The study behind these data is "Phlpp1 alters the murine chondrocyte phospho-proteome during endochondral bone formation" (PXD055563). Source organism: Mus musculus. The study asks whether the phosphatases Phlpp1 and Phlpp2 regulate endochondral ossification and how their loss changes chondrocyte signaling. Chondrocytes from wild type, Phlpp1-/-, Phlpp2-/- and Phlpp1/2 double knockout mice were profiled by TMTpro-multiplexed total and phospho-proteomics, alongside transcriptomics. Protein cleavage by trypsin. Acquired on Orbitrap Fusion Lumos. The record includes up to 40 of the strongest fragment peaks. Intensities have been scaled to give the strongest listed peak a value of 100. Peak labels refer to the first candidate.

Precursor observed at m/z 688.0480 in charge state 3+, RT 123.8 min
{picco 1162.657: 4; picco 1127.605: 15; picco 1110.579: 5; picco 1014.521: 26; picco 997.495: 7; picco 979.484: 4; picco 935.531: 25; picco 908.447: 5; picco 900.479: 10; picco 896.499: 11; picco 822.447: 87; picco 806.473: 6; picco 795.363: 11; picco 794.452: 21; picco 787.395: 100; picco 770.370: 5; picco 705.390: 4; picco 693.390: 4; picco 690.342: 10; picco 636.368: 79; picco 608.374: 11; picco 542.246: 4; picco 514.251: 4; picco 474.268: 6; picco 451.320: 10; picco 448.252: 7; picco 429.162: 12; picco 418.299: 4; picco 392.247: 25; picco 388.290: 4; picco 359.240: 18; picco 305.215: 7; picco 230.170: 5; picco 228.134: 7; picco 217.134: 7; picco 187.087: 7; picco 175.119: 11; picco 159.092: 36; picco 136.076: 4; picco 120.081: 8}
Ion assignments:
| m/z | ion |
|---|---|
| 175.119 | y(1) +R |
| 359.240 | y(3) +IA |
| 474.268 | y(4) +D |
| 690.342 | y(6) +SE |
| 787.395 | y(7) +P |
| 900.479 | y(8) +I |
| 1014.521 | y(9) +N |
| 1127.605 | y(10) +L |
| 392.247 | b(1) +[TMTpro]-S |
| 636.368 | b(3) +PF |
| 822.447 | b(4) +W |
| 935.531 | b(5) +I |
| 1162.657 | b(7) +LN |
| 770.370 | y(7)-NH3 |
| 997.495 | y(9)-NH3 |
| 1110.579 | y(10)-NH3 |
| 608.374 | a(3) |
| 794.452 | a(4) |
| 228.134 | int(LN) |
| 429.162 | int(PSED) |
| 542.246 | int(PSEDI) |
| 120.081 | imm(F) |
| 159.092 | imm(W) |
| 305.215 | whole tag |
Best match: [TMTpro]-SPFWILNIPSEDIAR
How sure: high, 99%
Modifications: a TMTpro tag on the N-terminus
Chemical formula: C90[13C]7H149N21[15N]2O26
Theoretical neutral mass: 2061.1220 Da
Share of listed intensity explained: 85%
Organism: Mus musculus
Neutral mass: 2061.122 Da